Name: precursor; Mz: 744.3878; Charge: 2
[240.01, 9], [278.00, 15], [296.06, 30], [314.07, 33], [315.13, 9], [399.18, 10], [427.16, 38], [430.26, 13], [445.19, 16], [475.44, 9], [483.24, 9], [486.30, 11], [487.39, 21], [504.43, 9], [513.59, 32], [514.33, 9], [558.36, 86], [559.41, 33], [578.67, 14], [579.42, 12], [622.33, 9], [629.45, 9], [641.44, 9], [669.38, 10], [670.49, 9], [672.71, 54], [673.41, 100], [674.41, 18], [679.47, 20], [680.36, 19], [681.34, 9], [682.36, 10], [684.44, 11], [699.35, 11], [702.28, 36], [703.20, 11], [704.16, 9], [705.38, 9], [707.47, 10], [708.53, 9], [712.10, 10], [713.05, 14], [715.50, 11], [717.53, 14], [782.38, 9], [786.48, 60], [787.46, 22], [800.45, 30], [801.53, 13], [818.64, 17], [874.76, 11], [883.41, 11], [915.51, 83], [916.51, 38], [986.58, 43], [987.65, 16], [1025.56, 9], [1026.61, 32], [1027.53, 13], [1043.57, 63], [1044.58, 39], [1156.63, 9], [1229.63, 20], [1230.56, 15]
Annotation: 487.39 y(4), 558.36 y(5), 673.41 y(6), 786.48 y(7), 915.51 y(8), 1043.57 y(9), 1156.63 y(10), 622.33 y(11)^2, 445.19 b(4), 702.28 b(6), 1025.56 y(9)-H2O, 314.07 b(3)-H2O, 427.16 b(4)-H2O, 559.41 y(5) iso1, 674.41 y(6) iso1, 703.20 b(6) iso1, 787.46 y(7) iso1, 916.51 y(8) iso1, 1044.58 y(9) iso1
Top candidate: (fo)-DTSIQEIDAALKR
P(correct): 80%
Competing matches: other (20%)

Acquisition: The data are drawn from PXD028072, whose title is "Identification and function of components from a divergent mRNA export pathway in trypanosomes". Organism(s): Trypanosoma cruzi Dm28c. Recorded for this sample: strain: Dm28c; genotype: wild type. Protease used: trypsin. MS used: LTQ Orbitrap XL ETD. The fragment scans are low resolution (about ±0.5 m/z).